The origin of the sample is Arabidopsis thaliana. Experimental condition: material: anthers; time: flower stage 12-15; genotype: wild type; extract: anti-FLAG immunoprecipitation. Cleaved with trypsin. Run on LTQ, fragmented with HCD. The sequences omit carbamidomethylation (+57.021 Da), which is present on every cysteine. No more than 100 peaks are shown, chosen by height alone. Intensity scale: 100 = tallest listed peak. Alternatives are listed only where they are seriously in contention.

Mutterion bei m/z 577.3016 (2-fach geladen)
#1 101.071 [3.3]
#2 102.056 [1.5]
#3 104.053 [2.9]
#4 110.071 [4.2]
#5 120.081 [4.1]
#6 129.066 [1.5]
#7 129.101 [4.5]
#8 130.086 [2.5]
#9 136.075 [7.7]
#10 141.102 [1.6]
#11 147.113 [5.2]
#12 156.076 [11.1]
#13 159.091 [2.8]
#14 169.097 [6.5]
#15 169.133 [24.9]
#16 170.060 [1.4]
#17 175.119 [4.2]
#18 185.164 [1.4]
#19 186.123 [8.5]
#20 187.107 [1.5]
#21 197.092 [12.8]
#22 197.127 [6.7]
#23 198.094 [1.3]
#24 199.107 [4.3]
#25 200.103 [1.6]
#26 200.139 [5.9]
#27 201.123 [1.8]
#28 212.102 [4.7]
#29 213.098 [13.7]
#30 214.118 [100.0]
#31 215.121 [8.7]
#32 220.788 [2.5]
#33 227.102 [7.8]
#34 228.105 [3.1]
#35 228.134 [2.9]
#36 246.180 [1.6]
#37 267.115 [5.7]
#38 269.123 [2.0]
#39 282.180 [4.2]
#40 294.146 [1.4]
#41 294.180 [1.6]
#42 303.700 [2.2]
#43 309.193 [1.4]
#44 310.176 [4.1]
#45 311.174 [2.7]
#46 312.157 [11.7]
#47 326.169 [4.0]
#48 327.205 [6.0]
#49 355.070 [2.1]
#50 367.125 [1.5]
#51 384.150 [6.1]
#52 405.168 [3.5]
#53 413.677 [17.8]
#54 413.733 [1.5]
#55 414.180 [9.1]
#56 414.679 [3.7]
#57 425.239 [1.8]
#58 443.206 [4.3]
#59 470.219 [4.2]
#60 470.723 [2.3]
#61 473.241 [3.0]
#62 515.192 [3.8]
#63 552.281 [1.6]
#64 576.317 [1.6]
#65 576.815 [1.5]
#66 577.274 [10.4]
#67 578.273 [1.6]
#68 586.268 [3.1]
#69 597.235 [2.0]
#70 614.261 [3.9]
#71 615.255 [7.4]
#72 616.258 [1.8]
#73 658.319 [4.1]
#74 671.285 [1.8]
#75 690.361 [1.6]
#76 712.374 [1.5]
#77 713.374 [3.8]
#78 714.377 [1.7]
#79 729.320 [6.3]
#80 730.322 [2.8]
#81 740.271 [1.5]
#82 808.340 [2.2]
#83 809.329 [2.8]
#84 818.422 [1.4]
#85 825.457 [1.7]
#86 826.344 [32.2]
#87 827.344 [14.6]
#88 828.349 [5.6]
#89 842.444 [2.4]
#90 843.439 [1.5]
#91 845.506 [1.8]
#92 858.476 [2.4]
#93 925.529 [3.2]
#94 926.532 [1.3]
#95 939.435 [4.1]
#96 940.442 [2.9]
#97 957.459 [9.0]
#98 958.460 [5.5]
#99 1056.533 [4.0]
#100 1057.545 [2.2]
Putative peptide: PVDLAGQYYK
Confidence in the match: fairly high
PTMs: none | Precursor error: +6.2 ppm | Matched intensity: 19% | Bond coverage: 8 of 9 | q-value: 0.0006 | Order taken from the database: G6-Q7
Fragment matches:
ion	m/z
imm(Q)	101.071
y1-H2O	129.101
y1-NH3	130.086
imm(Y)	136.075
y1	147.113
a2	169.133
b2	197.127
b3-H2O	294.146
y2	310.176
b3	312.157
b4	425.239
y3	473.241
y5	658.319
y7	842.444
y8	957.459
y8 isotope	958.460
y9	1056.533
y9 isotope	1057.545